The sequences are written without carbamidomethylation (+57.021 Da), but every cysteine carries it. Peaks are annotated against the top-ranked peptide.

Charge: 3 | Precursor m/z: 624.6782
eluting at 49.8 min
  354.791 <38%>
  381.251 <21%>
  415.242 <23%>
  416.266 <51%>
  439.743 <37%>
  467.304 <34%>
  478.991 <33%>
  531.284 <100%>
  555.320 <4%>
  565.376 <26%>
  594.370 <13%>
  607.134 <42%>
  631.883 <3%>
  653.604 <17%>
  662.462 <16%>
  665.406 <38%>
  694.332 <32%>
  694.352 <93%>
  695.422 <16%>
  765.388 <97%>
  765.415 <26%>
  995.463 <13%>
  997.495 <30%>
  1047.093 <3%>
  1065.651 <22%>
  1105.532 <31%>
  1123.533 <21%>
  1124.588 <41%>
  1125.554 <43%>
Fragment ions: {"381.25": "b4", "416.27": "y4", "531.28": "y5", "565.38": "b6", "694.35": "y6", "765.39": "y7", "995.46": "y9", "1105.53": "y11-18", "1123.53": "y11"}
Candidate sequences:
1) VLAPLALAGAETAYDVAAR | 90%
Mods: none
Elemental formula: C84H138N22O26
Mass error: -1.3 ppm
Explained intensity: 47%
Bond coverage: 8 of 18
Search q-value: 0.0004
Source protein: Small ribosomal subunit protein uS9c (CHLRE_02g106750v5, A0A2K3E2Q3)
Protein positions: 356-374
Observed mass: 1871.013 Da

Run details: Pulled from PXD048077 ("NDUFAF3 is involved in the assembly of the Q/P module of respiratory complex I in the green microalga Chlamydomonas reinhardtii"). Sample from Chlamydomonas reinhardtii. Sample conditions: material: purified mitochondria; extract: immunoprecipitation eluate. Cleavage enzyme: trypsin. Instrument of acquisition: Q Exactive.